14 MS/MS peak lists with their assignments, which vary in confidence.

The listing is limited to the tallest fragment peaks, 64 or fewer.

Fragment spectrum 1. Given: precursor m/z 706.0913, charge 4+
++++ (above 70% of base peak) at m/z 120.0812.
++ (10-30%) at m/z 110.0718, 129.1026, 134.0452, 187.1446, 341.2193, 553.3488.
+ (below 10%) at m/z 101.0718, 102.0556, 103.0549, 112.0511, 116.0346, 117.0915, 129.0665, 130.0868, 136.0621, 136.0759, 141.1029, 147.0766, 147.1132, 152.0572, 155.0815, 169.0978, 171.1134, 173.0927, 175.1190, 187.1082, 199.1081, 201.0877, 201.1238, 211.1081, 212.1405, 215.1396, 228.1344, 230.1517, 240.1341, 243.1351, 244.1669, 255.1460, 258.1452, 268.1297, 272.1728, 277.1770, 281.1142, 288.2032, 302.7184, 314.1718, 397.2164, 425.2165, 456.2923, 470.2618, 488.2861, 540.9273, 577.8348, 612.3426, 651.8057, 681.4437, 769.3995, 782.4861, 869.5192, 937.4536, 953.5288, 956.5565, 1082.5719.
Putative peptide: unidentified

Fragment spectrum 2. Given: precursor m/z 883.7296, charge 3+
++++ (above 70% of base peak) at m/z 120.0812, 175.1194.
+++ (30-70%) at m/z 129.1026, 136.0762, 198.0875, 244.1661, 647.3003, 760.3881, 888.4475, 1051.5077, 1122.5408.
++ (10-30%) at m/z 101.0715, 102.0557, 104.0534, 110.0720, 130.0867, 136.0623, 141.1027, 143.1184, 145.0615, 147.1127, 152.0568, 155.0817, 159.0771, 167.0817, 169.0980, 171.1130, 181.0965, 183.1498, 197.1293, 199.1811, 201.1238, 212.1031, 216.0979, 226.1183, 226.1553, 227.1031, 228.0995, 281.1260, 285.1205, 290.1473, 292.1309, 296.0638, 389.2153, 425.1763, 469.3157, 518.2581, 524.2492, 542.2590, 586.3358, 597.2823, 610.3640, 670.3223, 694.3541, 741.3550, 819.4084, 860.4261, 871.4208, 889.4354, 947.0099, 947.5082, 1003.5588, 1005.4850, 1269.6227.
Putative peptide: SGASS[Phospho]AVPREESAAFAYQLEEVDR, 35% / S[Phospho]GASSAVPREESAAFAYQLEEVDR, 30% / SGAS[Phospho]SAVPREESAAFAYQLEEVDR, 30%
Assignments, taking the likeliest candidate: y(1) 175.1194 | Imm-F 120.0812 | Imm-Y 136.0762 | y(6) 760.3881 | y(8) 1051.5077 | b(3)-H2O 198.0875 | y(5) 647.3003 | y(7) 888.4475 | y(9) 1122.5408 | y(4) 518.2581 | y(17)^2+ 1005.4850 | y(2) 290.1473 | y(7)-NH3 871.4208 | b(2) 145.0615 | Imm-Q 101.0715 | int(YQ) 292.1309 | y(3) 389.2153 | b(3) 216.0979 | y(13)-NH3^2+ 741.3550 | int(AV) 171.1130 | int(AV-CO) 143.1184 | Imm-E 102.0557 | int(PREESA) 670.3223 | b(4)-H2O 285.1205 | int(AS) 159.0771 | y(10) 1269.6227 | b(7)-H3PO4 542.2590 | int(VP) 197.1293

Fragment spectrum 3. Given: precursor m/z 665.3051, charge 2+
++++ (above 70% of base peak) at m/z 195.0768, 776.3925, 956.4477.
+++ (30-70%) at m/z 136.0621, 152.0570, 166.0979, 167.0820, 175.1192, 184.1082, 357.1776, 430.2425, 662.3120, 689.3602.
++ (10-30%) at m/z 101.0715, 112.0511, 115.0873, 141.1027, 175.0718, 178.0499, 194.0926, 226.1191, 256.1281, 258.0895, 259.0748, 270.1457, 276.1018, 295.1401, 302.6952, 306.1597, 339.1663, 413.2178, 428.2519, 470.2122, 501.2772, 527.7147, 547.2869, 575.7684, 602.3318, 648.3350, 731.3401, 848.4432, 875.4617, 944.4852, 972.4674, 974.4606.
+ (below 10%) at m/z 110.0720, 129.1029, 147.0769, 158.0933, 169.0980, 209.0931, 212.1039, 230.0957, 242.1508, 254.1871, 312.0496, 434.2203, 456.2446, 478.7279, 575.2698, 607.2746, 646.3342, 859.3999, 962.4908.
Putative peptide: SSLS[Phospho]VSSTAPSAR, 85% / SS[Phospho]LSVSSTAPSAR, 10% / S[Phospho]SLSVSSTAPSAR, 5%
Molecular formula: C50H89N16O24P
Precursor mass error: -1.3 ppm
Bond coverage: 8 of 12
Assignments, taking the likeliest candidate: y(8) 776.3925 | y(1) 175.1192 | b(4)-H3PO4 357.1776 | y(4) 430.2425 | y(7) 689.3602 | b(3)-H2O 270.1457 | y(5) 501.2772 | y(4)-NH3 413.2178 | y(10)-H3PO4 944.4852 | b(2) 175.0718 | y(6) 602.3318 | int(APS) 256.1281 | y(9) 875.4617 | a(2) 147.0769 | y(1)-NH3 158.0933 | b(5)-H3PO4 456.2446

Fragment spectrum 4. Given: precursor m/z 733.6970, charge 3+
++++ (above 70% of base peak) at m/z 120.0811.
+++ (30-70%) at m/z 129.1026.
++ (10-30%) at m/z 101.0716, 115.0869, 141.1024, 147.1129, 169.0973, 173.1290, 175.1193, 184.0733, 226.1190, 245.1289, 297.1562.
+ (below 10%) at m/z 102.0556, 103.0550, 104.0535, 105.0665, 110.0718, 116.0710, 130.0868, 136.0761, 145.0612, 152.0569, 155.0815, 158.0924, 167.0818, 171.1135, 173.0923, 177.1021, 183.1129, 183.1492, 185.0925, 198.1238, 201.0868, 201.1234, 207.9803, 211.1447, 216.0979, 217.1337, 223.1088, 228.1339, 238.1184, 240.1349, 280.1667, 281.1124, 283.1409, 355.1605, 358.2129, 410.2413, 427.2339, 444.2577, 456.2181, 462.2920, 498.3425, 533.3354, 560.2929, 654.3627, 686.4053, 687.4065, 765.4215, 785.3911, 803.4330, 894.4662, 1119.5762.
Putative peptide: INS[Phospho]LPFLSQPQETMATTIK, 65% / INSLPFLS[Phospho]QPQETMATTIK, 35%
Assignments, taking the likeliest candidate: Imm-F 120.0811 | y(1)-H2O 129.1026 | b(3)-H3PO4 297.1562 | y(1) 147.1129 | Imm-Q 101.0716 | y(10) 1119.5762 | b(6)-H3PO4 654.3627 | b(4)-H3PO4 410.2413 | int(LPF) 358.2129 | y(10)^2+ 560.2929 | int(PQE) 355.1605 | y(8) 894.4662 | Imm-E 102.0556 | y(7) 765.4215 | y(1)-NH3 130.0868 | Imm-M 104.0535 | b(2) 228.1339 | y(4) 462.2920 | y(5) 533.3354 | int(PQET) 456.2181

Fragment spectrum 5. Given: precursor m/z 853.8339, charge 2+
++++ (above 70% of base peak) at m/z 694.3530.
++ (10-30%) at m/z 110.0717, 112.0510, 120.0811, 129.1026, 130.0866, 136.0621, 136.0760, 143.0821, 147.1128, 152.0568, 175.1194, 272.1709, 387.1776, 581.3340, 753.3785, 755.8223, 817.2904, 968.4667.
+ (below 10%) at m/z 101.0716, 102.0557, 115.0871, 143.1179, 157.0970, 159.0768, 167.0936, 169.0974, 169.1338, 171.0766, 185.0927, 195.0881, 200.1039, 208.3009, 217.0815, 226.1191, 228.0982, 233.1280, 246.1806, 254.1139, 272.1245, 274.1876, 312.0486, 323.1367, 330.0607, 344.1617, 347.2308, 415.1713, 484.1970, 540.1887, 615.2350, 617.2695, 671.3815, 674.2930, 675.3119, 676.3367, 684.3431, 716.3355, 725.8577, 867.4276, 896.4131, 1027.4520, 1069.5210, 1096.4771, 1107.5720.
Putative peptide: TS[Phospho]TS[Phospho]TTTNGDSFTVK, 45% / TS[Phospho]TST[Phospho]TTNGDSFTVK, 20% / T[Phospho]STS[Phospho]TTTNGDSFTVK, 10% / TST[Phospho]S[Phospho]TTTNGDSFTVK, 5%
Assignments, taking the likeliest candidate: y(1) 147.1128 | y(1)-H2O 129.1026 | Imm-F 120.0811 | y(5) 581.3340 | y(1)-NH3 130.0866 | y(7) 753.3785 | y(9) 968.4667 | y(3) 347.2308 | y(2) 246.1806 | y(8) 867.4276 | y(10) 1069.5210 | b(2)-H3PO4 171.0766 | b(3)-H3PO4 272.1245

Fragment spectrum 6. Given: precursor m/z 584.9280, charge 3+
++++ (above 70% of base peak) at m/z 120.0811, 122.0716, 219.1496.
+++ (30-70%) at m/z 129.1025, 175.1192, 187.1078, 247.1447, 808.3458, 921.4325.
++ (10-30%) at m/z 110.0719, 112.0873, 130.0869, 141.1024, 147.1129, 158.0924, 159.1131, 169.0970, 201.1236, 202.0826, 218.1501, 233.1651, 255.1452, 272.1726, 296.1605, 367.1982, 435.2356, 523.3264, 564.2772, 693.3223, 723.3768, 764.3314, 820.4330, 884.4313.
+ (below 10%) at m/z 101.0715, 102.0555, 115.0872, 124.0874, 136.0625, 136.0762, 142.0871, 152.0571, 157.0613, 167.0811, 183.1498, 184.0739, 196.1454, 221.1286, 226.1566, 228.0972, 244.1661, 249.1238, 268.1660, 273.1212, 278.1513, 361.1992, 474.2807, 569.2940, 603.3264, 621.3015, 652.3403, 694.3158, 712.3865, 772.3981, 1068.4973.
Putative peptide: SNASSAAS[Phospho]LGDTHIWR, 75% / SNASS[Phospho]AASLGDTHIWR, 10% / SNAS[Phospho]SAASLGDTHIWR, 10%
Assignments, taking the likeliest candidate: y(1) 175.1192 | b(2) 202.0826 | Imm-H 110.0719 | y(7) 884.4313 | Imm-R-NH3 112.0873 | y(1)-NH3 158.0924 | y(2) 361.1992 | y(5) 712.3865 | b(2)-H2O 184.0739 | y(10)-H3PO4^2+ 569.2940 | y(3) 474.2807 | b(3) 273.1212

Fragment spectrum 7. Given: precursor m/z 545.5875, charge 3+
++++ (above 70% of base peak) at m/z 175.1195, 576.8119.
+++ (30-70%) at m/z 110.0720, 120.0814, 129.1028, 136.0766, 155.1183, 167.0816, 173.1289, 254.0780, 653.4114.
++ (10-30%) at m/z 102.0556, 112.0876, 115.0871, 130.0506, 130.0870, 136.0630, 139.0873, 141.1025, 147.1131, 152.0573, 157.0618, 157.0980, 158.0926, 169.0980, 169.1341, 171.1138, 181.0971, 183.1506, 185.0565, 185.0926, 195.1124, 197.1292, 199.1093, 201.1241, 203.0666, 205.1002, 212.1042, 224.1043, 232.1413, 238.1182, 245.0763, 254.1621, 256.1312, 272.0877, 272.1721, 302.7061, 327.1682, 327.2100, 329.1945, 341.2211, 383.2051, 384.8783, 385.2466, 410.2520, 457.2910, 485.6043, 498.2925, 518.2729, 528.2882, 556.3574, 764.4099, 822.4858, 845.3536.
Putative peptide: DSS[Phospho]IPNGDELVRPR, 80% / DS[Phospho]SIPNGDELVRPR, 15%
Assignments, taking the likeliest candidate: y(10)^2+ 576.8119 | y(1) 175.1195 | y(2)-H2O 254.1621 | y(9)^2+ 528.2882 | Imm-E 102.0556 | y(2) 272.1721 | Imm-R-NH3 112.0876 | b(2)-H2O 185.0565 | y(1)-NH3 158.0926 | b(3)-H3PO4 272.0877 | b(2) 203.0666

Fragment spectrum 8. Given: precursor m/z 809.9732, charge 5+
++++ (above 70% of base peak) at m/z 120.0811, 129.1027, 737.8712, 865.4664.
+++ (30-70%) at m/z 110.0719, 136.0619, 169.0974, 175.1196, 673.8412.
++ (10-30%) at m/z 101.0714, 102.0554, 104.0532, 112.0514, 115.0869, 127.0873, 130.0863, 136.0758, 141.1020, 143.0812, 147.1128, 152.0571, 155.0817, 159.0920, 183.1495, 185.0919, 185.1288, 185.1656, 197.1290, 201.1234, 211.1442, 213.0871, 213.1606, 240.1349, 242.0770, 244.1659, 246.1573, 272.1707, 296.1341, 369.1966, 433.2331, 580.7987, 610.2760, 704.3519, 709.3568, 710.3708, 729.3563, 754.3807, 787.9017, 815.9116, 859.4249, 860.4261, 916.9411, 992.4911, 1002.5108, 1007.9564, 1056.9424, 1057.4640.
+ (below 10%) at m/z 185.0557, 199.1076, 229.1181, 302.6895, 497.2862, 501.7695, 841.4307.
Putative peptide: unassigned

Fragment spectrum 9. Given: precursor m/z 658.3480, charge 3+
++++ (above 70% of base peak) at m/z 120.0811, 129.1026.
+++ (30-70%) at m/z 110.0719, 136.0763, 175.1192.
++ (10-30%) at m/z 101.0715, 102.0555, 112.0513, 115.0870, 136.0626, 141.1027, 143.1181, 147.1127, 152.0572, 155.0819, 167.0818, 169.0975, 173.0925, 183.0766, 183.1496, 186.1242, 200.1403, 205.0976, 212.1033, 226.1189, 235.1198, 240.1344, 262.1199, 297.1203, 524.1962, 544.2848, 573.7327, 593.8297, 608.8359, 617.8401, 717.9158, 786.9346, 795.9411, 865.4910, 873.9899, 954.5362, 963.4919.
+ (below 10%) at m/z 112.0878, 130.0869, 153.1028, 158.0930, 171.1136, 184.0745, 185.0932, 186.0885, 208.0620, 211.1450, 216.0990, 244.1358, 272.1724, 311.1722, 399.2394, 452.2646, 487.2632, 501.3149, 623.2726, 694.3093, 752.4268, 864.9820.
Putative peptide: none found

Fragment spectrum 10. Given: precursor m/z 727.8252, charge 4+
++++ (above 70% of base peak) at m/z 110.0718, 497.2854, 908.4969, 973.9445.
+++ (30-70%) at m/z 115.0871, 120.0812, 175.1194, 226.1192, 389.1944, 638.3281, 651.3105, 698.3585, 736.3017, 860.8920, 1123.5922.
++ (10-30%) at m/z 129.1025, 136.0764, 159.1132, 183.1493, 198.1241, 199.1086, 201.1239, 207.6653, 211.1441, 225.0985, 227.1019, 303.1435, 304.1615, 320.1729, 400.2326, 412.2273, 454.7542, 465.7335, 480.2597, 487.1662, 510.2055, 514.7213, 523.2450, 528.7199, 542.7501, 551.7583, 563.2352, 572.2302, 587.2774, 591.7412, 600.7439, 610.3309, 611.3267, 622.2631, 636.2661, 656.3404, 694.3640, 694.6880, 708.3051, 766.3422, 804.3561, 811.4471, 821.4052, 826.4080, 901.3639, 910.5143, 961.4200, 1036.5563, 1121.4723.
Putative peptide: no confident match

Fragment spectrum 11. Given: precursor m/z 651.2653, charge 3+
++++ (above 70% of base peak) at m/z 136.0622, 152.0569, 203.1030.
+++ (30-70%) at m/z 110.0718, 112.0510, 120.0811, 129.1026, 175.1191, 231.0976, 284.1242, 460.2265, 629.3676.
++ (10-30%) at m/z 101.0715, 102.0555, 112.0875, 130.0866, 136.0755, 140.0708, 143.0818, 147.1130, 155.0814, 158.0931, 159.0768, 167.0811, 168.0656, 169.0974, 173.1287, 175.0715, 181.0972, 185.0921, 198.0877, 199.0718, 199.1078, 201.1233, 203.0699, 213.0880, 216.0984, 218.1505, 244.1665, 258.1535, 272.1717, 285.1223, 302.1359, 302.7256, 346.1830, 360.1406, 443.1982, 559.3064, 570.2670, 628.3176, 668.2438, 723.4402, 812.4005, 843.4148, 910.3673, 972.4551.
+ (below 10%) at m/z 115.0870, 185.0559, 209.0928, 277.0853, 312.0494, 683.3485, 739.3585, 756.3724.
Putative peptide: DSVFSQSMESQS[Phospho]VNGGGR, 90% / DSVFSQSMES[Phospho]QSVNGGGR, 5%
Molecular formula: C74H119N24O34PS
Precursor mass error: -2.0 ppm
Bond coverage: 6 of 17
Assignments, taking the likeliest candidate: Imm-F 120.0811 | y(5) 460.2265 | y(1) 175.1191 | b(3)-H2O 284.1242 | Imm-E 102.0555 | Imm-Q 101.0715 | y(7)-H3PO4 628.3176 | y(4) 346.1830 | y(9)-H3PO4 843.4148 | y(17)-NH3^2+ 910.3673 | b(2) 203.0699 | y(6) 559.3064 | b(3)-H2O 13C 285.1223 | Imm-R-NH3 112.0875 | b(3) 302.1359 | y(10)-H3PO4 972.4551 | a(2) 175.0715 | y(5)-NH3 443.1982 | y(1)-NH3 158.0931 | y(8)-H3PO4 756.3724 | b(2)-H2O 185.0559

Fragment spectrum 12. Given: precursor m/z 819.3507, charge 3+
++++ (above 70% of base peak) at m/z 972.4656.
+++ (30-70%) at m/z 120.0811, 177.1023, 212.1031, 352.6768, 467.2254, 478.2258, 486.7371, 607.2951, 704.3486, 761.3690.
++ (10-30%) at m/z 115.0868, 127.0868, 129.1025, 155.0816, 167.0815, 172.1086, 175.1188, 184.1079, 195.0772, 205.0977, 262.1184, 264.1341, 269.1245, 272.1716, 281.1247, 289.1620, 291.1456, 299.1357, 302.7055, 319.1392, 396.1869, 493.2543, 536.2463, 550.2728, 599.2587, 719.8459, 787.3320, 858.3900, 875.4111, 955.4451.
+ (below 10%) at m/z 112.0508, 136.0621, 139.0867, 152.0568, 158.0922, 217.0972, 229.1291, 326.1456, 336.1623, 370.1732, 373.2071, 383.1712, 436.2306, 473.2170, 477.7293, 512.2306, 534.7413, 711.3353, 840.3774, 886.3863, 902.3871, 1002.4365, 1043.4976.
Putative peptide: GFGGPGGSSFS[Phospho]PPSNAPNGPGGGFGGR, 70% / GFGGPGGS[Phospho]SFSPPSNAPNGPGGGFGGR, 15% / GFGGPGGSS[Phospho]FSPPSNAPNGPGGGFGGR, 10%
Assignments, taking the likeliest candidate: y(11) 972.4656 | y(9) 761.3690 | y(8) 704.3486 | Imm-F 120.0811 | a(2) 177.1023 | int(PN) 212.1031 | int(PPSNA) 467.2254 | y(8)^2+ 352.6768 | y(7) 607.2951 | y(11)^2+ 486.7371 | y(11)-NH3^2+ 478.2258 | y(10) 875.4111 | int(PNG) 269.1245 | y(6) 550.2728 | y(11)-NH3 955.4451 | y(1) 175.1188 | int(GP) 155.0816 | b(2) 205.0977 | int(PSN) 299.1357 | y(5) 493.2543 | y(10)-NH3 858.3900 | y(3) 289.1620 | y(16)^2+ 719.8459 | b(4) 319.1392 | int(GP-CO) 127.0868 | int(PPSN) 396.1869 | int(PSN-H2O) 281.1247 | b(3) 262.1184 | int(PN-CO) 184.1079 | b(8)-H2O 599.2587 | a(4) 291.1456 | int(NGPG) 326.1456 | y(1)-NH3 158.0922 | y(4) 436.2306 | int(PSNA) 370.1732 | b(7)-H2O 512.2306 | y(12) 1043.4976 | y(16)-NH3^2+ 711.3353 | b(6) 473.2170

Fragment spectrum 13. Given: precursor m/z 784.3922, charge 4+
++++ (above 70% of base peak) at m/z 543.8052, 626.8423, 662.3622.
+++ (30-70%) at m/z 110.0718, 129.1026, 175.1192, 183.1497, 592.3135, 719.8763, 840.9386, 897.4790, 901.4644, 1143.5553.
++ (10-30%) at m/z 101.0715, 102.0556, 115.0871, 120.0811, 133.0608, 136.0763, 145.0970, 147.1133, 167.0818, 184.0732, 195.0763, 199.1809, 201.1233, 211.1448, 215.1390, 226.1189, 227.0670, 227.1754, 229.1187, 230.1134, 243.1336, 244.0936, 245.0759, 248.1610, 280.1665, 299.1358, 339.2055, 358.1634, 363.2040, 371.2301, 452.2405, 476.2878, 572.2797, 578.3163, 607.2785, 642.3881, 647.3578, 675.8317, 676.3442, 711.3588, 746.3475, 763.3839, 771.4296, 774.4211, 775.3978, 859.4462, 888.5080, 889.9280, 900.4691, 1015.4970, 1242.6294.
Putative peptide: KLETGLEEDQVIIEDAPS[Phospho]PIIGSSNSRR selected as M+1, 99%
Molecular formula: C129H218N37O51P
Bond coverage: 12 of 27
Assignments: y(10)^2+ 543.8052 | y(12)-H3PO4^2+ 626.8423 | y(13)-H3PO4^2+ 662.3622 | y(16)-H3PO4^2+ 840.9386 | y(1) 175.1192 | b(8) 13C 901.4644 | y(14)-H3PO4^2+ 719.8763 | b(10) 1143.5553 | int(PI-CO) 183.1497 | y(17)-H3PO4^2+ 897.4790 | int(II-CO) 199.1809 | b(11) 1242.6294 | int(DQ) 244.0936 | y(11)-H3PO4^2+ 578.3163 | Imm-E 102.0556 | b(7) 771.4296 | b(6) 642.3881 | Imm-Q 101.0715 | int(LE) 243.1336 | b(9) 1015.4970 | y(7) 763.3839 | b(8) 900.4691 | y(16)^2+ 889.9280 | int(LE-CO) 215.1390 | int(PI) 211.1448 | y(12)^2+ 675.8317 | int(IED) 358.1634 | int(II) 227.1754 | b(3) 371.2301 | y(12)^2+ 13C 676.3442 | b(10)^2+ 572.2797 | int(ED-H2O) 227.0670 | int(ED) 245.0759 | y(8)-NH3 859.4462

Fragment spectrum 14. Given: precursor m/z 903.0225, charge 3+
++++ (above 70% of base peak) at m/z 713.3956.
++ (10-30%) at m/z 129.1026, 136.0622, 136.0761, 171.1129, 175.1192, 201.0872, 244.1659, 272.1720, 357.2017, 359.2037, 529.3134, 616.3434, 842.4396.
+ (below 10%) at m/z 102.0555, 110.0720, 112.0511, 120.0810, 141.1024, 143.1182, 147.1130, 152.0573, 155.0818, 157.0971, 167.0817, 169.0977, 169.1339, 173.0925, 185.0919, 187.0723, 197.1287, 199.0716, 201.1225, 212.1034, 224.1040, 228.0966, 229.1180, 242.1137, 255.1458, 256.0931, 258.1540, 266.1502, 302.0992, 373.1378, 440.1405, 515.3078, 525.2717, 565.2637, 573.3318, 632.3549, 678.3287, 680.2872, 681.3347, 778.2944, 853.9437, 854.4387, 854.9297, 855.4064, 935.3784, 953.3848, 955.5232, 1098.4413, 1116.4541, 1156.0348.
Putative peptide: none found

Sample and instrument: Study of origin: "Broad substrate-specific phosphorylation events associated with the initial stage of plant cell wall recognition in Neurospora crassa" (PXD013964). The biological source of the sample is Neurospora crassa. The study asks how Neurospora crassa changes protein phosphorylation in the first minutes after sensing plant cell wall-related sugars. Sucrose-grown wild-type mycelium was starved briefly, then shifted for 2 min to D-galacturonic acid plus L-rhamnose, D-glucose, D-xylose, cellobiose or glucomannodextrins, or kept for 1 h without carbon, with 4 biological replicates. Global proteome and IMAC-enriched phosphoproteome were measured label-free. The measurements were made on Q Exactive.